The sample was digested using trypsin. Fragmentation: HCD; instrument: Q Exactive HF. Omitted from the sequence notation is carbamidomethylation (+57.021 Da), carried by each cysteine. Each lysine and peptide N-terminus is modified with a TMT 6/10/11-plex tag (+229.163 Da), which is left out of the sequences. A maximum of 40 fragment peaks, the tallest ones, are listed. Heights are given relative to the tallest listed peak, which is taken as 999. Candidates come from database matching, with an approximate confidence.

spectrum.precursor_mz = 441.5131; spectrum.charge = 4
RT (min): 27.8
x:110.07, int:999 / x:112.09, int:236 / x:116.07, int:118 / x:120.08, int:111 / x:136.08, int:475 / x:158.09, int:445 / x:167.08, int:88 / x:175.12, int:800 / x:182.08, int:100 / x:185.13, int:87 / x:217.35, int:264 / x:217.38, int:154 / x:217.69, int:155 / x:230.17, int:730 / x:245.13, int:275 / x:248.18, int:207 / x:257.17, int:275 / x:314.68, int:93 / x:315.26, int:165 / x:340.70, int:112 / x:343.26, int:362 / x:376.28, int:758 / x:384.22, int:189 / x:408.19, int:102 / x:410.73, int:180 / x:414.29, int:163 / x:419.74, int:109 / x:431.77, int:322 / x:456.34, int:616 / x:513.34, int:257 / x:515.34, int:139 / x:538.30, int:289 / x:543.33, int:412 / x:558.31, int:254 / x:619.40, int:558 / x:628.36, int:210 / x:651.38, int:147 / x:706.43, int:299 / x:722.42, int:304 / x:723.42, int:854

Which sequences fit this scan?
ALEHSALAIN(deam)HK, 98%

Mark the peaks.
376.28 = y1 | 513.34 = y2 | 257.17 = y2^2 | 628.36 = y3 | 314.68 = y3^2 | 414.29 = b2 | 543.33 = b3 | 340.70 = b4^2 | 384.22 = b5^2 | 419.74 = b6^2 | 410.73 = b6-H2O^2 | 515.34 = a3 | 110.07 = immonium H | 230.17 = whole tag

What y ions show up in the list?
y1, y2 and y3.

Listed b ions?
b2, b3, b4, b5 and b6.

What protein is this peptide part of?
CTP synthase 2 (Ctps2, Q5U2N0), residues 320 to 331; the same sequence is also encoded elsewhere (other genes: 1).